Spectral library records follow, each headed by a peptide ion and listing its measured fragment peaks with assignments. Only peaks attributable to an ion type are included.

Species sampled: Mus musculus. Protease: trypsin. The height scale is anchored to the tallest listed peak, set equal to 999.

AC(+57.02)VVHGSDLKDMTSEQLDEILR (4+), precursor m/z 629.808
101.071, 153 immonium Q
102.055, 186 immonium E
110.072, 78 immonium H
175.119, 275 y1+
204.080, 64 a2+
217.082, 92 int. SE
232.074, 236 b2+
245.077, 102 int. DE
271.176, 68 y2-NH3+
288.203, 207 y2+
331.142, 144 b3+
358.161, 71 int. LDE
401.286, 248 y3+
434.747, 65 y7-H2O++
512.320, 58 y4-H2O+
530.330, 470 y4+
567.272, 111 b5+
591.783, 77 b11++
645.356, 999 y5+
707.826, 80 b13++
742.337, 62 b14-H2O++
742.838, 64 b14-H2O++ M+1
751.340, 65 b14++
758.440, 499 y6+
826.348, 136 b8+
869.475, 102 y7-NH3+
879.887, 93 b16++
939.434, 169 b9+
Chance of being right: 99%

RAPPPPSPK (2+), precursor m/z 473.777
129.102, 689 y1-H2O+
130.086, 128 y1-NH3+
147.113, 226 y1+
211.629, 457 b4++
226.155, 213 y2-H2O+
228.147, 133 b2+
244.165, 999 y2+
260.155, 313 b5++
308.680, 60 b6++
325.198, 168 b3+
422.254, 93 b4+
464.773, 469 p-H2O++
519.306, 65 b5+
525.304, 87 y5+
675.393, 401 a7+
685.378, 213 b7-H2O+
703.387, 911 b7+
719.411, 56 y7+
Chance of being right: 99%